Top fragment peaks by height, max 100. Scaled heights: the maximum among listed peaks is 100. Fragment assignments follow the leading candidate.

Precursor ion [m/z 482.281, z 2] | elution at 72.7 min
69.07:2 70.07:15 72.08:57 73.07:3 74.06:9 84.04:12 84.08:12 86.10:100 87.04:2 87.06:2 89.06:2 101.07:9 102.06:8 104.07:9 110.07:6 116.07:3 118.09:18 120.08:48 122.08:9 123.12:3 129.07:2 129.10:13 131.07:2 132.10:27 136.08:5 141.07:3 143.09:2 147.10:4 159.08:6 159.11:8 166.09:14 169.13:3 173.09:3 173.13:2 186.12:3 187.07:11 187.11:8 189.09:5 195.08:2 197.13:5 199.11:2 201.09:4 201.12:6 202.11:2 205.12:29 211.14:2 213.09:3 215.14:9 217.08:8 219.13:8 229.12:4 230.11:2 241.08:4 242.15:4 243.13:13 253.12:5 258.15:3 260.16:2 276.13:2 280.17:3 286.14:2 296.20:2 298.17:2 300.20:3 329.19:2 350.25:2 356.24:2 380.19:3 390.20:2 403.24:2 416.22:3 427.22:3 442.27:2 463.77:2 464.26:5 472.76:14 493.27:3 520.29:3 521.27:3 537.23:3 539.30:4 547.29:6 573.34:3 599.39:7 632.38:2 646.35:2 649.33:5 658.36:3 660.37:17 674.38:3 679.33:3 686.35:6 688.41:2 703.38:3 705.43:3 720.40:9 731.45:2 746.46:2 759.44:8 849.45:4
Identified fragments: 118.09: y1+ +V, 205.12: y2+ +S, 258.15: b2+ +KE, 329.19: b3+ +A, 547.29: b5+ +FA, 660.37: b6+ +I, 759.44: b7+ +V, 187.11: y2-H2O+, 688.41: y7-H2O+, 230.11: b4-NH3++, 731.45: a7+, 173.09: int(EA-CO), 201.09: int(EA), 403.24: int(AFAI), 72.08: immonium V, 84.04: immonium E-H2O, 84.08: immonium K-NH3, 86.10: immonium L/I, 102.06: immonium E, 120.08: immonium F
Match: KEAFAIVSV [99%]
Mods: none
Chemical formula: C45H74N10O13
Bond coverage: 6 of 8
Precursor neutral mass: 962.547 Da
Order not shown by the fragments: K1-E2, F4-A5
Probably mixed in: IEFVADRL, charge 2, m/z 481.77; its peaks: 132.10: y1+, 243.13: b2+, 390.20: b3+, 573.34: y5+, 720.40: y6+, 849.45: y7+

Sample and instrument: Organism: Homo sapiens. Recorded for this sample: strain: HMy2.C1R transfected with HLA-B*40:02; material: B lymphoblastoid cells; extract: HLA class I-bound peptides (W6/32 immunoaffinity, acid elution). Note that the peptides were measured with no protease digestion. These are HCD spectra acquired on Q Exactive.